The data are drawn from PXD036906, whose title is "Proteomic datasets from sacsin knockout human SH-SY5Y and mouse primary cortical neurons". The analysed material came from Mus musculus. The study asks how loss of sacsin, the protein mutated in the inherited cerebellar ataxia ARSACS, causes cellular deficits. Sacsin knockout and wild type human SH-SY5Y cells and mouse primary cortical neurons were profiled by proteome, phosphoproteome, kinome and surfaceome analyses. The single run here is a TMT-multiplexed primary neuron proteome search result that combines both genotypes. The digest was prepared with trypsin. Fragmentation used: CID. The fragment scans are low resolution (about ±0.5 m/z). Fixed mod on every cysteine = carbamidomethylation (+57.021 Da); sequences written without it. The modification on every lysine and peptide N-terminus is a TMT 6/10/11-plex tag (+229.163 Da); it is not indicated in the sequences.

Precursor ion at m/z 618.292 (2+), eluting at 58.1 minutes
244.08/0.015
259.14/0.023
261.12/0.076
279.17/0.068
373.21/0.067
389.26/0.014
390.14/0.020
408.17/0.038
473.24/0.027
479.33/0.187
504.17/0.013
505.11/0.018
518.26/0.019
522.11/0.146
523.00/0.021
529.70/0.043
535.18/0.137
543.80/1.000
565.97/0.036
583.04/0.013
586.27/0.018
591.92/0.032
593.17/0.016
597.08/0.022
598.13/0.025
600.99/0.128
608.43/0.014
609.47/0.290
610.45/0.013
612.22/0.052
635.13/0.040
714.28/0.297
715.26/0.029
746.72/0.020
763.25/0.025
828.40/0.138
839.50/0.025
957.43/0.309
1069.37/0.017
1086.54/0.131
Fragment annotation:
| m/z | ion |
|---|---|
| 279.17 | y(2) +EM |
| 408.17 | y(3) +E |
| 522.11 | y(4) +N |
| 635.13 | y(5) +I |
| 763.25 | y(6) +Q |
| 473.24 | b(2) +NE |
| 600.99 | b(3) +Q |
| 714.28 | b(4) +I |
| 828.40 | b(5) +N |
| 957.43 | b(6) +E |
| 1086.54 | b(7) +E |
| 261.12 | y(2)-H2O |
| 390.14 | y(3)-H2O |
| 504.17 | y(4)-H2O |
| 609.47 | precursor-H2O²⁺ |
| 523.00 | y(4) isotope |
| 715.26 | b(4) isotope |
Candidates, best first:
* NEQINEEM [0.99]
Modifications: only the fixed ones
Formula: C47[13C]4H83N12[15N]O20S
Share of listed intensity explained: 50%
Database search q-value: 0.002
Order not shown by the fragments: N1-E2